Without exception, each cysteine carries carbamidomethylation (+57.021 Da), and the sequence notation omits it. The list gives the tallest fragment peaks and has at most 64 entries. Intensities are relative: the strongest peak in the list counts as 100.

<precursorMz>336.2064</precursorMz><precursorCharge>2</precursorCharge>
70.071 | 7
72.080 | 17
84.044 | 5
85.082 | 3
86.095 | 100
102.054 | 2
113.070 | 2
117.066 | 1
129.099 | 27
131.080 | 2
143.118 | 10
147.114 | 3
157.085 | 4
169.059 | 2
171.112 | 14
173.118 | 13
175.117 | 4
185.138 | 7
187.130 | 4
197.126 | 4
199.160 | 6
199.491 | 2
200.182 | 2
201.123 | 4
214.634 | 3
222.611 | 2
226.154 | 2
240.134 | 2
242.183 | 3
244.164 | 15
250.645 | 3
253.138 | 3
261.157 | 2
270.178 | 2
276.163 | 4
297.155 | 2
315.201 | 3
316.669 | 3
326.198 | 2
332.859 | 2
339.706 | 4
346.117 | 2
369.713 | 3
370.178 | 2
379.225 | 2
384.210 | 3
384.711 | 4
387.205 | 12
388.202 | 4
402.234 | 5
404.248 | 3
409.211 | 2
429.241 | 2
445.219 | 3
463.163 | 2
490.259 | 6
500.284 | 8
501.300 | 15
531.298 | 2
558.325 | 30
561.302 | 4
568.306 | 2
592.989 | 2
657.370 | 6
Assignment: IGVSAPK
Confidence: confident
Mods: none; Theoretical neutral mass: 670.4014 Da; Precursor error: -4.7 ppm; Intensity explained: 52%; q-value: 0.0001; Protein: Translational regulator CsrA (csrA, A0A7L9GFK9); Protein positions: 33-39; Protein's organism: Pseudomonas taiwanensis; Neutral mass: 670.398 Da; Order not fixed by the main ion series: none
Fragment ions:
mz,ion
86.095,imm L/I
558.325,y6
72.080,imm V
244.164,y2
501.300,y5
171.112,b2
143.118,a2
402.234,y4
242.183,a3
315.201,y3
147.114,y1
270.178,b3
226.154,y2-H2O

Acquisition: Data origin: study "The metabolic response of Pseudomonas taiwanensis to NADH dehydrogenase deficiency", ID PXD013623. Sampled organism(s): Pseudomonas taiwanensis. Recorded for this sample: strain: VLB120; material: cells. Peptides were generated by digestion with trypsin. Data acquired on 6550 iFunnel Q-TOF LC/MS.